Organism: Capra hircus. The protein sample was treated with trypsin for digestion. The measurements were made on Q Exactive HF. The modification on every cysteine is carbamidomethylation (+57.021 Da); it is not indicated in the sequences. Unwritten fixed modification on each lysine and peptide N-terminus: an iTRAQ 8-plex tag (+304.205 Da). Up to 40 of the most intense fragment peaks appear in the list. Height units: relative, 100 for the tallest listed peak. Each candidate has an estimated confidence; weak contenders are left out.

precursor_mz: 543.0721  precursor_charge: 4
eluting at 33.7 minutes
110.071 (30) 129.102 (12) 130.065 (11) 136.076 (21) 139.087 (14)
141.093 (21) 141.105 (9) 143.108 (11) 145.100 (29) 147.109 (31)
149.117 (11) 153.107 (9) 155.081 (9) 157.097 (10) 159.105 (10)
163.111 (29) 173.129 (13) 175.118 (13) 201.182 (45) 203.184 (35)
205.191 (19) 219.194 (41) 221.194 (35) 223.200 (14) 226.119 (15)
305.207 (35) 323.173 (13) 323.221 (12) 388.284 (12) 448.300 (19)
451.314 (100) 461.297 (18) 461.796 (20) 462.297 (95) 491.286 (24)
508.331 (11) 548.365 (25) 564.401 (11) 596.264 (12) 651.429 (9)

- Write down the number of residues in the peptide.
  Residue count: 11.

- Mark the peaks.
  451.314  y1
564.401  y2
651.429  y3
491.286  b1
462.297  b2++
596.264  internal PPQGTD
305.207  whole tag

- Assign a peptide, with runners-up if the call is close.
  WKPPQGTDSIK
ID confidence: 99%

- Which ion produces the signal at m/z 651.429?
  That peak, m/z 651.429, is y3: the last 3 residues (SIK), charge 1+.

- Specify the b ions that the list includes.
  b1 and b2.

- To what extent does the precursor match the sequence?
  A theoretical m/z of 543.0753 puts the error at -5.9 ppm.